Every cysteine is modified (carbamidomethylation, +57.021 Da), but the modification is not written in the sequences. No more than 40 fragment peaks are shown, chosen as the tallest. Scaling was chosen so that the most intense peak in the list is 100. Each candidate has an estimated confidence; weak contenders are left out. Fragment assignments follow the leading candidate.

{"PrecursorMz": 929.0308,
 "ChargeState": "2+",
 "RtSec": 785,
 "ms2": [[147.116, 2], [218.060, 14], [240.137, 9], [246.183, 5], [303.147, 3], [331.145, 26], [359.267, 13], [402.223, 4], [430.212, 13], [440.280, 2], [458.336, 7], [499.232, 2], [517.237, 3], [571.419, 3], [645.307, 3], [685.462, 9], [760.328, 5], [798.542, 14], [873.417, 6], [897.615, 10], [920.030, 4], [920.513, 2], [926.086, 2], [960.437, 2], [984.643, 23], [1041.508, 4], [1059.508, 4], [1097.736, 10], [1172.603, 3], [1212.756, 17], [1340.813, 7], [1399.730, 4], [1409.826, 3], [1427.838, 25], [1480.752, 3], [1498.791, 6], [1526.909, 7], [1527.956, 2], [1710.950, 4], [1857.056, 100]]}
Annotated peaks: 246.18 [y2] | 359.27 [y3] | 458.34 [y4] | 571.42 [y5] | 685.46 [y6] | 798.54 [y7] | 897.62 [y8] | 984.64 [y9] | 1097.74 [y10] | 1212.76 [y11] | 1340.81 [y12] | 1427.84 [y13] | 1526.91 [y14] | 218.06 [b2] | 331.15 [b3] | 430.21 [b4] | 517.24 [b5] | 645.31 [b6] | 760.33 [b7] | 873.42 [b8] | 960.44 [b9] | 1059.51 [b10] | 1172.60 [b11] | 1399.73 [b13] | 1498.79 [b14] | 1710.95 [b16] | 1409.83 [y13-H2O] | 499.23 [b5-H2O] | 1041.51 [b10-H2O] | 303.15 [a3] | 920.03 [precursor-H2O++] | 920.51 [precursor-NH3++] | 1857.06 [precursor]
Best match: GCIVSQDLSVINLVIVK
Confidence: confident, 99%
Mods: only the fixed ones; Molecular formula: C82H145N21O25S; Calculated mass: 1856.0441 Da; Matched intensity: 93%; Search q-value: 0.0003; Measured neutral mass: 1856.047 Da

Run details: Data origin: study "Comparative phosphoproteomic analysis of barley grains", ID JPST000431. Conditions of this sample: organism: Hordeum vulgare; material: seed embryo; extract: phosphopeptide enrichment (HAMMOC). Protease: trypsin. Analysis was carried out on TripleTOF 5600.